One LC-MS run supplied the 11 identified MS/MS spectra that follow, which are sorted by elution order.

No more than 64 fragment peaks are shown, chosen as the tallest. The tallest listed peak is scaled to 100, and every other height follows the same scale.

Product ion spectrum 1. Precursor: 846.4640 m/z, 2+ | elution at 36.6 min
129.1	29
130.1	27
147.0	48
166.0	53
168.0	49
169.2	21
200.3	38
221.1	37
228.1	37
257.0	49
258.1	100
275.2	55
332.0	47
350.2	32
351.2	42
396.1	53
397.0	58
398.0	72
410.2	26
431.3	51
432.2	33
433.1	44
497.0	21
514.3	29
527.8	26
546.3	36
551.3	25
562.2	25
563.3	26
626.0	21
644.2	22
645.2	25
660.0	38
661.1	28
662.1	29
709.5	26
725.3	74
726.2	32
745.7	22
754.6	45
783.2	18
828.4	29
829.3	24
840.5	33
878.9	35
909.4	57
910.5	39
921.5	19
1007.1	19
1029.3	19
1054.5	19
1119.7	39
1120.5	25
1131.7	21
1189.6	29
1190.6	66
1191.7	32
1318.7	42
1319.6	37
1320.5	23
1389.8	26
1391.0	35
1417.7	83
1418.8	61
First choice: NGVIRGQPSPLAQVQQ (good)
Identified fragments:
m/z 147.0: y1
m/z 257.0: y2-H2O
m/z 275.2: y2
m/z 660.0: b13^2
m/z 709.5: b14^2
m/z 725.3: b7
m/z 726.2: b7 13C
m/z 909.4: b9
m/z 910.5: b9 13C
m/z 1119.7: b11
m/z 1120.5: b11 13C
m/z 1190.6: b12
m/z 1191.7: b12 13C
m/z 1318.7: b13
m/z 1319.6: b13 13C
m/z 1389.8: a14
m/z 1417.7: b14
m/z 1418.8: b14 13C

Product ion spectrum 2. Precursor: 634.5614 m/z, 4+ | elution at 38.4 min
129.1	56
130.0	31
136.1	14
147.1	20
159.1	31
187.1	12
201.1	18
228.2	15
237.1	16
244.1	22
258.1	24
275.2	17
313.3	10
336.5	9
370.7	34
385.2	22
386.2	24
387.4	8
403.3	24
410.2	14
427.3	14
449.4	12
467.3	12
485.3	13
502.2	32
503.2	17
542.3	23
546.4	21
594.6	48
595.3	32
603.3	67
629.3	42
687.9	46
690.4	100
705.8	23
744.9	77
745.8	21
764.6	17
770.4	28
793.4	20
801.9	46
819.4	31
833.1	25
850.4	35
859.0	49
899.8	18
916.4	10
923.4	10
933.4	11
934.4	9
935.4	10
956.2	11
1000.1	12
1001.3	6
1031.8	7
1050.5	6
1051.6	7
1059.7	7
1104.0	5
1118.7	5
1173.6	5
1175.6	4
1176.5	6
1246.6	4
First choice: KAINDLDRDFWNNNESTVQQK (firm)
Identified fragments:
m/z 129.1: y1-H2O
m/z 147.1: y1
m/z 159.1: Imm-W
m/z 258.1: y2-NH3
m/z 275.2: y2
m/z 313.3: b3
m/z 385.2: y3-H2O
m/z 403.3: y3
m/z 410.2: b4-NH3 or y7^2
m/z 427.3: b4
m/z 467.3: y8^2
m/z 485.3: y4-NH3
m/z 502.2: y4
m/z 542.3: b5
m/z 594.6: b10^2
m/z 603.3: y5
m/z 687.9: b11^2
m/z 690.4: y6
m/z 744.9: b12^2
m/z 770.4: b7
m/z 801.9: b13^2
m/z 819.4: y7
m/z 859.0: b14^2
m/z 916.4: y8-NH3
m/z 923.4: b15^2
m/z 933.4: y8

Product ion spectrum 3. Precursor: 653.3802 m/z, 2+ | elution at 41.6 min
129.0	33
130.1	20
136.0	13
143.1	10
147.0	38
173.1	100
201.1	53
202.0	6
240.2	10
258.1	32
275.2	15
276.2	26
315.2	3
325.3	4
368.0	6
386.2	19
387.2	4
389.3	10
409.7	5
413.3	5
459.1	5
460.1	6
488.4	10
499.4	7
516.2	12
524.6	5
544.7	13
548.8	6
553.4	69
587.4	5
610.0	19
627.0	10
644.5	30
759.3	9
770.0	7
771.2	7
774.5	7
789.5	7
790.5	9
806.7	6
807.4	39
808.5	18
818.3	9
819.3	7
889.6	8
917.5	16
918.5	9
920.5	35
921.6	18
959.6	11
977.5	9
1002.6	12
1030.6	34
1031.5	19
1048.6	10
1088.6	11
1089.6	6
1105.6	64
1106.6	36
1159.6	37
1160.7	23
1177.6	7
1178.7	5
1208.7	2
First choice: SLGQIYRVLEK (firm)
Identified fragments:
m/z 129.0: y1-H2O
m/z 136.0: Imm-Y
m/z 147.0: y1
m/z 173.1: a2
m/z 201.1: b2
m/z 240.2: b3-H2O
m/z 258.1: b3
m/z 276.2: y2
m/z 368.0: b4-H2O
m/z 386.2: b4
m/z 387.2: b4 13C
m/z 389.3: y3
m/z 409.7: b7^2
m/z 488.4: y4
m/z 499.4: b5
m/z 553.4: y9^2
m/z 610.0: y10^2
m/z 789.5: y6-H2O
m/z 790.5: a7 or y6-NH3
m/z 807.4: y6
m/z 808.5: y6 13C
m/z 818.3: b7
m/z 889.6: a8
m/z 917.5: b8
m/z 918.5: b8 13C
m/z 920.5: y7
m/z 921.6: y7 13C
m/z 1002.6: a9
m/z 1030.6: b9
m/z 1031.5: b9 13C
m/z 1048.6: y8
m/z 1088.6: y9-NH3
m/z 1089.6: y9-NH3 13C
m/z 1105.6: y9
m/z 1106.6: y9 13C
m/z 1159.6: b10
m/z 1160.7: b10 13C

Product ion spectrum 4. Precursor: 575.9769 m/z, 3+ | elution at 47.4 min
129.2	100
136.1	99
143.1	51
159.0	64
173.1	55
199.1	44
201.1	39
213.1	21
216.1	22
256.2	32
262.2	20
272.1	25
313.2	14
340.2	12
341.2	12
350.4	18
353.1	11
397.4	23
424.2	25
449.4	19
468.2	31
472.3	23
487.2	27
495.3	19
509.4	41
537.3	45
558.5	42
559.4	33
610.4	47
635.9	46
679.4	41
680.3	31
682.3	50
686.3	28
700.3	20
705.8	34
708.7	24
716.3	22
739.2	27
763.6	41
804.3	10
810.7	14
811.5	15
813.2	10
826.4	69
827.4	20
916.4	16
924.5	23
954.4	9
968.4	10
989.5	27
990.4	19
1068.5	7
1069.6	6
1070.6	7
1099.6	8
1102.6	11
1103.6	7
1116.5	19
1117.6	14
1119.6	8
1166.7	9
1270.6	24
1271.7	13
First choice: LSPGTPALYSEAAAHLK (firm)
Identified fragments:
m/z 129.2: y1-H2O
m/z 136.1: Imm-Y
m/z 173.1: a2
m/z 199.1: y3^2
m/z 201.1: b2
m/z 397.4: y3
m/z 424.2: y12^3
m/z 468.2: y4
m/z 495.3: y9^2
m/z 509.4: y15^3
m/z 610.4: y6
m/z 635.9: y12^2
m/z 686.3: y13^2
m/z 739.2: y7
m/z 763.6: y15^2
m/z 826.4: y8
m/z 827.4: y8 13C
m/z 989.5: y9
m/z 990.4: y9 13C
m/z 1102.6: y10
m/z 1103.6: y10 13C
m/z 1116.5: b11
m/z 1117.6: b11 13C
m/z 1270.6: y12
m/z 1271.7: y12 13C

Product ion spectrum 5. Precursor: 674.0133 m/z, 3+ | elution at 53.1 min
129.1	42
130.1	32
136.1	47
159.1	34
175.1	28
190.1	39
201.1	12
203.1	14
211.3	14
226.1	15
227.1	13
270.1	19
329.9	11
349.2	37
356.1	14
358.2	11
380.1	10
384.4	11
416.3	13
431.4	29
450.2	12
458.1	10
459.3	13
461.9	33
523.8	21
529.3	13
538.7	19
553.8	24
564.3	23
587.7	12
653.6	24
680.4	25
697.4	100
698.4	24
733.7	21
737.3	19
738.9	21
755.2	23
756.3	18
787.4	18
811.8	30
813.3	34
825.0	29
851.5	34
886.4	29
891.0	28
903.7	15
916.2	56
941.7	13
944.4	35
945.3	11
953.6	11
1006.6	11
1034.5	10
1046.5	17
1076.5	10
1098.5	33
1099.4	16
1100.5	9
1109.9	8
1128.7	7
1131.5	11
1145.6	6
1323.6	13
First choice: [+42.0106]-M[+15.9949]ESGPRVEPGPGAPAAVLAR (firm)
Identified fragments:
m/z 175.1: y1
m/z 190.1: b1
m/z 349.2: y7^2
m/z 461.9: y10^2
m/z 529.3: y5
m/z 697.4: y7
m/z 698.4: y7 13C
m/z 737.3: b15-H2O^2
m/z 787.4: a7
m/z 851.5: y18^2
m/z 916.2: y19^2
m/z 944.4: b8
m/z 945.3: b8 13C
m/z 1076.5: y12
m/z 1098.5: b10
m/z 1099.4: b10 13C
m/z 1323.6: b13

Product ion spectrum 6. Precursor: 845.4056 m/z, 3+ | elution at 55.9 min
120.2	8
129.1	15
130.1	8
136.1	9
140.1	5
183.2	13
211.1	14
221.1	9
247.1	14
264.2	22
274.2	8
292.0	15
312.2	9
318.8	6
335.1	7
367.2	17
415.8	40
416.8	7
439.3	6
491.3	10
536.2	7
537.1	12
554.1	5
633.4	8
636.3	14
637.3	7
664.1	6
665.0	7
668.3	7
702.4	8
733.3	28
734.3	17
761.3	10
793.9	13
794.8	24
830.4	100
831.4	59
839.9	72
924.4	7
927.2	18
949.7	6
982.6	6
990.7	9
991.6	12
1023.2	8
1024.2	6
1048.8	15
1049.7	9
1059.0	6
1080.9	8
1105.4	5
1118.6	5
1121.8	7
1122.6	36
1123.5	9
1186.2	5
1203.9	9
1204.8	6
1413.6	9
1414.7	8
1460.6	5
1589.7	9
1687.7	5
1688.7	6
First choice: QYFDQYPRSYEQVPPPGFTSK (firm)
Identified fragments:
m/z 120.2: Imm-F
m/z 129.1: y1-H2O
m/z 136.1: Imm-Y
m/z 264.2: a2
m/z 274.2: b2-H2O
m/z 292.0: b2
m/z 318.8: y6^2
m/z 335.1: y3
m/z 367.2: y7^2
m/z 415.8: y8^2
m/z 439.3: b3
m/z 536.2: b4-H2O
m/z 537.1: b4-NH3
m/z 554.1: b4
m/z 636.3: y6
m/z 637.3: y6 13C
m/z 733.3: y7
m/z 734.3: y7 13C
m/z 794.8: b12-NH3^2 or b12-H2O^2
m/z 830.4: y8
m/z 831.4: y8 13C
m/z 924.4: b7-H2O
m/z 927.2: y16^2
m/z 990.7: y17^2
m/z 1048.8: y18^2
m/z 1121.8: y19^2
m/z 1203.9: y20^2
m/z 1460.6: b11-NH3
m/z 1687.7: b13-NH3
m/z 1688.7: b13-NH3 13C

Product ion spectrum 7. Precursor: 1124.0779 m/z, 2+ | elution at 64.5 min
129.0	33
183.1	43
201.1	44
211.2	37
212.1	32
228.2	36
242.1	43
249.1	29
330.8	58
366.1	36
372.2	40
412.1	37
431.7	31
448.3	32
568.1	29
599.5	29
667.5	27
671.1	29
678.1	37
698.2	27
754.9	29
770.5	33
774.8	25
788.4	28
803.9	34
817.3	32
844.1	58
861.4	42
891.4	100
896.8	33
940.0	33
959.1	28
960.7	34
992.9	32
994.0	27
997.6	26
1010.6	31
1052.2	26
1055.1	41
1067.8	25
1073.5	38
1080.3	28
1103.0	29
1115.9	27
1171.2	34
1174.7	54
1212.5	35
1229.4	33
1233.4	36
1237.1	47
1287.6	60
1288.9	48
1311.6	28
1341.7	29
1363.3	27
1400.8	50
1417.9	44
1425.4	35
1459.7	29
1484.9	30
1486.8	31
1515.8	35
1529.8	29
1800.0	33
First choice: LNETTETQRTLLNGDLQTSI (good)
Identified fragments:
m/z 211.2: b2-NH3
m/z 228.2: b2
m/z 448.3: y4
m/z 671.1: b6-NH3
m/z 844.1: b15^2
m/z 960.7: y9
m/z 1010.6: y18^2
m/z 1067.8: y19^2
m/z 1073.5: b9 or y10
m/z 1115.9: parent-NH3^2
m/z 1174.7: y11
m/z 1287.6: b11
m/z 1400.8: b12
m/z 1800.0: b16

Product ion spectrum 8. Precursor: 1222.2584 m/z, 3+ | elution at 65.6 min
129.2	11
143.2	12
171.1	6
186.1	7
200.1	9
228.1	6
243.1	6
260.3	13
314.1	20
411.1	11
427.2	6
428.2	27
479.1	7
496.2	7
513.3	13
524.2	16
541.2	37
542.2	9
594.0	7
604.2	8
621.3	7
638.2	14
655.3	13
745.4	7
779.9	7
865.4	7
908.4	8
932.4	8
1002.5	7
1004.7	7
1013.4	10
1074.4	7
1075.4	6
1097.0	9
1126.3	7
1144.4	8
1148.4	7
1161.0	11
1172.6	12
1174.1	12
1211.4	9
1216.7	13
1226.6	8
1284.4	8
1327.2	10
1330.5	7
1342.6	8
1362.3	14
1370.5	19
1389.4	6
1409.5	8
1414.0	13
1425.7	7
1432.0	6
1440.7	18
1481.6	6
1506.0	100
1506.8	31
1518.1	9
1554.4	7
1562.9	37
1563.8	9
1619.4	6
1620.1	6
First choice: NAQNINPSSSQNSQNFATYKEGYNVYGIESVKI (good)
Identified fragments:
m/z 186.1: b2
m/z 243.1: y2-NH3
m/z 260.3: y2
m/z 314.1: b3
m/z 411.1: b4-NH3
m/z 428.2: b4
m/z 513.3: a5
m/z 524.2: b5-NH3
m/z 541.2: b5
m/z 542.2: b5 13C
m/z 638.2: b6-NH3
m/z 655.3: b6
m/z 745.4: y7
m/z 1013.4: b10
m/z 1342.6: b13
m/z 1370.5: y24^2 or b25-H2O^2
m/z 1414.0: y25^2
m/z 1506.0: y27^2
m/z 1562.9: y28^2
m/z 1619.4: y29^2

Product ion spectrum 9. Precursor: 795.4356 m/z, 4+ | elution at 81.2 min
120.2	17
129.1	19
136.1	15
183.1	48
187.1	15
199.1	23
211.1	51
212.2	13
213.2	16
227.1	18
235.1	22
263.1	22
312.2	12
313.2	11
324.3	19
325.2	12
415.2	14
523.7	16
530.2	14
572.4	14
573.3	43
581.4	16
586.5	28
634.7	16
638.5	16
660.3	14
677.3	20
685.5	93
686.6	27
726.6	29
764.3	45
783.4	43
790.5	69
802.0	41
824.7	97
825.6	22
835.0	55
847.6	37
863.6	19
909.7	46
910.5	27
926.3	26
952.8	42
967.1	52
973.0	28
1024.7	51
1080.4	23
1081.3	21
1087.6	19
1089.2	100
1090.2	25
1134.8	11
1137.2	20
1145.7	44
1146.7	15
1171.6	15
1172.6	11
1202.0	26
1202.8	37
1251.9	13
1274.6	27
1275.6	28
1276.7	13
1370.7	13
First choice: FDSNNVVLIEDNGNPVGTRIKIPIPTSLR (good)
Identified fragments:
m/z 235.1: a2
m/z 263.1: b2
m/z 573.3: y5
m/z 660.3: b6-NH3
m/z 677.3: b6
m/z 726.6: y13^2 or y20^3
m/z 764.3: y21^3
m/z 783.4: y7
m/z 802.0: y22^3
m/z 824.7: y15^2
m/z 835.0: y23^3
m/z 967.1: y18^2
m/z 973.0: y27^3
m/z 1024.7: y9
m/z 1089.2: y20^2
m/z 1145.7: y21^2
m/z 1202.0: y22^2
m/z 1251.9: y23^2

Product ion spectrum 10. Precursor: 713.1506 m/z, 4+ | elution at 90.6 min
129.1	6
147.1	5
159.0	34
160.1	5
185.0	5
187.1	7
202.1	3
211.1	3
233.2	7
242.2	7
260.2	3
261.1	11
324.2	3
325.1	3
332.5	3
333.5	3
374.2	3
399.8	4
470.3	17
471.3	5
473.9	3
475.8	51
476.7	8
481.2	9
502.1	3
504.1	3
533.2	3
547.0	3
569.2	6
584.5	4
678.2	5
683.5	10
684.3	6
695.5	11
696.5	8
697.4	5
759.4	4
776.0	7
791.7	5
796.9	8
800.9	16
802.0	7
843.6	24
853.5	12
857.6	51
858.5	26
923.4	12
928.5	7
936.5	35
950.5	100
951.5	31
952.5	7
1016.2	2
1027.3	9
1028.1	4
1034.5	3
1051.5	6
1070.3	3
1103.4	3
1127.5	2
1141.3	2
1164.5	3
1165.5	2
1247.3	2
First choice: DLNRGQIIGEGRSGFLWPGLNVPLIK (good)
Identified fragments:
m/z 129.1: y1-H2O
m/z 147.1: y1
m/z 159.0: Imm-W
m/z 211.1: b2-H2O
m/z 242.2: y2-H2O
m/z 260.2: y2
m/z 470.3: y4
m/z 475.8: y9^2
m/z 481.2: b4-H2O
m/z 683.5: y6
m/z 800.9: b15^2
m/z 853.5: y8
m/z 857.6: b16^2
m/z 950.5: y9 or b17^2
m/z 1027.3: y19^2

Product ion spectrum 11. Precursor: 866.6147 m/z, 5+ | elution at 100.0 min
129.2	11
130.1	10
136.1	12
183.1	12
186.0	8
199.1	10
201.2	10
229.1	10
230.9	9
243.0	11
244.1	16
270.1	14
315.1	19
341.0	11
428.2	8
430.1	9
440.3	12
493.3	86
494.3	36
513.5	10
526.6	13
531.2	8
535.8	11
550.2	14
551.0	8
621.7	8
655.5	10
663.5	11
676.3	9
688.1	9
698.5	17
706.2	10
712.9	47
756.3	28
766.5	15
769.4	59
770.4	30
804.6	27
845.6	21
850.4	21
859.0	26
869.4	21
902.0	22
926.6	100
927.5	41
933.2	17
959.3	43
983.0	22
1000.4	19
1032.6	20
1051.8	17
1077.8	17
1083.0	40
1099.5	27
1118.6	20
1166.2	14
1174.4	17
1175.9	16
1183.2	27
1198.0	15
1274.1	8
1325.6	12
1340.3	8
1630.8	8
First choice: SFNNHRPMDPEVIAQDIEATM[+15.9949]NSALNELQELERQSSAK (good)
Identified fragments:
m/z 129.2: y1-H2O
m/z 201.2: y2-NH3
m/z 550.2: b9^2
m/z 663.5: b11^2
m/z 676.3: y6
m/z 712.9: b12^2
m/z 756.3: b6
m/z 766.5: y13^2
m/z 769.4: b13^2
m/z 902.0: y16^2 or y24-H2O^3
m/z 926.6: b16^2
m/z 959.3: y17^2
m/z 983.0: b17^2
m/z 1032.6: y18^2
m/z 1077.8: y29^3
m/z 1083.0: y19^2 or b19^2
m/z 1099.5: b9
m/z 1118.6: y20^2
m/z 1175.9: b31^3 or y10
m/z 1183.2: y21^2
m/z 1198.0: b21-H2O^2
m/z 1325.6: b11

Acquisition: Derived from Mus musculus. Proteins were proteolysed with trypsin. Precursors were fragmented using HCD; instrument: Orbitrap Fusion. Fragment m/z values are accurate only to about 0.5.